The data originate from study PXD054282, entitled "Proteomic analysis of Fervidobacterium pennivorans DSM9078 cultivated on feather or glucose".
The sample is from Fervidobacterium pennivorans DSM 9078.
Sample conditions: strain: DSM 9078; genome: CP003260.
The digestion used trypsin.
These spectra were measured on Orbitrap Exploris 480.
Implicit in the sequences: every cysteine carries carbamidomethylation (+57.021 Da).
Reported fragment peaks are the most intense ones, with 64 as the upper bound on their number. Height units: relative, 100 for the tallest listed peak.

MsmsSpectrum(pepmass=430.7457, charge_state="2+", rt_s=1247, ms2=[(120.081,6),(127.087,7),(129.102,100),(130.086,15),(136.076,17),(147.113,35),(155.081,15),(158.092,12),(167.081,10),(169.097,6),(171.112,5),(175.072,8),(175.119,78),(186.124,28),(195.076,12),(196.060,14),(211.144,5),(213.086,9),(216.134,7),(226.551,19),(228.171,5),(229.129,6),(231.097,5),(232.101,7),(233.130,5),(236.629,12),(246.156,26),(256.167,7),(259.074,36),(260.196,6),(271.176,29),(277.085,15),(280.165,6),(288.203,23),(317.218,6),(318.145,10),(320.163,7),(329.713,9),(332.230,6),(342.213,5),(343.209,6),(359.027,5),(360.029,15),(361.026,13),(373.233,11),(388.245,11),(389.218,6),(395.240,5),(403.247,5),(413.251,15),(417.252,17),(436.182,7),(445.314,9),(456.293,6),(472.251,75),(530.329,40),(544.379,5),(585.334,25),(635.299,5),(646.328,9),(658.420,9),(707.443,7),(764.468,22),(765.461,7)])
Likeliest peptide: DSKIEIR
Confidence: 0.99
PTMs: none
Explained intensity: 24%
Bond coverage: 6 of 6
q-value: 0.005
Protein's organism: Fervidobacterium pennivorans
Stretches of unproven order: none
What each peak is: y1-NH3 158.09; a2 175.07; y1 175.12; y2-NH3 271.18; y2 288.20; y5 2+ 329.71; y6 2+ 373.23; y3 417.25; y4 530.33; y5 658.42